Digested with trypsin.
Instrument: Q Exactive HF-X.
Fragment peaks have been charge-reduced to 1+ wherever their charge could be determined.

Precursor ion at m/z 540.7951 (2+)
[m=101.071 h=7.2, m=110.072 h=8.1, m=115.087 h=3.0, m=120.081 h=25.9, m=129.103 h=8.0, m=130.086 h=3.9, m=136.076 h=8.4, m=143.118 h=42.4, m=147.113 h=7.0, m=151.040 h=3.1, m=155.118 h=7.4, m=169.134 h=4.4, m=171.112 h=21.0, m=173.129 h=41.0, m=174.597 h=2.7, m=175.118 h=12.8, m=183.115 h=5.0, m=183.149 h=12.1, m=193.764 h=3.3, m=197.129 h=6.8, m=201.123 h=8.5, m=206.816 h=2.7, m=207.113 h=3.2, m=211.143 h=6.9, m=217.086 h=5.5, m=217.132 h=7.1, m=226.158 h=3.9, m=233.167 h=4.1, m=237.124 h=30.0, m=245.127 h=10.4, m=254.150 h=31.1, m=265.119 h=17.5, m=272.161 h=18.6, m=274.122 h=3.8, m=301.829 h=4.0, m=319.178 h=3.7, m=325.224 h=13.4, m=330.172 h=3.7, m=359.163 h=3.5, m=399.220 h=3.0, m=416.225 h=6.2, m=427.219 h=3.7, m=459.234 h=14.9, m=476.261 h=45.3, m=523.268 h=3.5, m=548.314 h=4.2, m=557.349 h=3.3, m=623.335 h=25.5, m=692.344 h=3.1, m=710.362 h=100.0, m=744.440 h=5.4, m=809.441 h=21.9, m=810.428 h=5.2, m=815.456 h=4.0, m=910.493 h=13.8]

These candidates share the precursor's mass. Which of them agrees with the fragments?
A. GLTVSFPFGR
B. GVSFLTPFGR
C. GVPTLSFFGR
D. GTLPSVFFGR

A
Matched b and y ion counts: 8 for A, 2 for B, 2 for C and 3 for D.

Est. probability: 99%
Ions assigned: 710.362 -> y6+, 476.261 -> y4+, 143.118 -> a2+, 173.129 -> TV-CO internal, 254.150 -> b3-H2O+, 120.081 -> imm(F), 623.335 -> y5+, 809.441 -> y7+, 171.112 -> b2+, 272.161 -> b3+, 459.234 -> y4-NH3+, 910.493 -> y8+, 175.118 -> y1+, 245.127 -> FP internal, 201.123 -> TV internal, 217.132 -> FP-CO internal, 692.344 -> y6-H2O+